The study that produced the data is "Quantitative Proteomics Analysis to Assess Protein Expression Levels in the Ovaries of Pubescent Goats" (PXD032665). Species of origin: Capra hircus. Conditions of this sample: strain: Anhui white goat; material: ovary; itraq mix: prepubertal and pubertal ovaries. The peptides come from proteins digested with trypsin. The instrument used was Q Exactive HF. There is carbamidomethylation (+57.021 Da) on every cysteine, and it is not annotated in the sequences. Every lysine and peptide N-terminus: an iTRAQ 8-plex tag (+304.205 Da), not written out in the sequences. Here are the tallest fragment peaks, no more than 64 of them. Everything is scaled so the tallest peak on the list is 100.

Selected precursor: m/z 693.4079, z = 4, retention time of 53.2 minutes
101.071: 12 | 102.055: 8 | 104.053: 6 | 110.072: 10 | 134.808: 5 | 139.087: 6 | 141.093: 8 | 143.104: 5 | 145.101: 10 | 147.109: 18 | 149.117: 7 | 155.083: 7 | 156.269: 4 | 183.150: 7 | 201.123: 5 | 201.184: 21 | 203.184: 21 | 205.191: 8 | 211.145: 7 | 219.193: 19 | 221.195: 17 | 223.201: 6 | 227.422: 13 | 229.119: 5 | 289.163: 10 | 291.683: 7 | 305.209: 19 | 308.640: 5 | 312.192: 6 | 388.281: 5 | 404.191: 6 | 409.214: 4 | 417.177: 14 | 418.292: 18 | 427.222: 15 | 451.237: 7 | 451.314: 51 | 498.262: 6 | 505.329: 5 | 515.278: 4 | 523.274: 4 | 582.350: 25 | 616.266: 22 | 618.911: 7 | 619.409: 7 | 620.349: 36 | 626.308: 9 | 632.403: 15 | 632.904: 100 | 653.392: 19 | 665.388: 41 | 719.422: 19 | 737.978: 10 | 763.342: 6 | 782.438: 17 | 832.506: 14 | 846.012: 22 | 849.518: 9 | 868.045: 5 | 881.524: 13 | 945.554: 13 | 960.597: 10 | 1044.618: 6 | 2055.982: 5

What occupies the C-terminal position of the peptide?
The residue is lysine (K).

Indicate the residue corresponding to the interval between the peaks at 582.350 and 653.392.
Difference 71.042, in line with alanine (A) (residue mass 71.037).

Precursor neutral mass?
(m/z − 1.00728) × 4 = 2769.602 Da.

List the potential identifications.
LSDVLKPLTDAQVEAMK - 0.99

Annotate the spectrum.
632.904,b6(2+)
451.314,y1
620.349,b3
582.350,y2
846.012,b10(2+)
653.392,y3
305.209,intact tag
719.422,b4
418.292,b1
782.438,y4
832.506,b5
881.524,b11(2+)
945.554,b12(2+)
101.071,Imm-Q
737.978,b8(2+)
626.308,internal PLTDAQ
102.055,Imm-E
183.150,internal PL-28
211.145,internal PL
291.683,y2(2+)
312.192,internal PLT
104.053,Imm-M
201.123,internal VE-28
229.119,internal VE
505.329,b2

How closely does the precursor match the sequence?
The m/z should be 693.4092 in theory, so the error is -1.9 ppm.